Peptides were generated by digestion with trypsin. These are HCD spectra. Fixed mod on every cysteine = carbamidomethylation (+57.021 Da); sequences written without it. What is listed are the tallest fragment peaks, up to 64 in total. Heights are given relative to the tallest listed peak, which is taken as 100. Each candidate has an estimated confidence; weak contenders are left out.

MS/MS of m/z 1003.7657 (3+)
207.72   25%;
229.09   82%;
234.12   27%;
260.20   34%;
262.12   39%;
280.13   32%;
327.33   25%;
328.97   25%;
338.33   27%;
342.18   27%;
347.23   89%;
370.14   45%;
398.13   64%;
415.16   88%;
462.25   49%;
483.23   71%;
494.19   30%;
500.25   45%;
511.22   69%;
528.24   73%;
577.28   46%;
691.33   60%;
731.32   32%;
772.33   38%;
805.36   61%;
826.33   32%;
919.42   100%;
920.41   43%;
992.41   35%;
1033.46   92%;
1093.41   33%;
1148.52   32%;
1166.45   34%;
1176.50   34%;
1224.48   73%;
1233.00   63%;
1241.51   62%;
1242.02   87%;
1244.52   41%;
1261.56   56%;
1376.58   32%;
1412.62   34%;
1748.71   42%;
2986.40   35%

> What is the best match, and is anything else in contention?
GENNINFSQKEEENDNNNNNNDDSIK
How sure: confident, 99%

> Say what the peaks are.
919.42 → y8
1033.46 → y9
347.23 → y3
415.16 → b4
229.09 → NN internal
528.24 → b5
511.22 → b5-NH3
398.13 → b4-NH3
1233.00 → y21-NH3++
1241.51 → y21++
805.36 → y7
691.33 → y6
1261.56 → b11
462.25 → y4
577.28 → y5
1748.71 → b15
1244.52 → y11-NH3
262.12 → NF internal
772.33 → b7-NH3
260.20 → y2
1376.58 → y12
234.12 → NF-CO internal
342.18 → NNI internal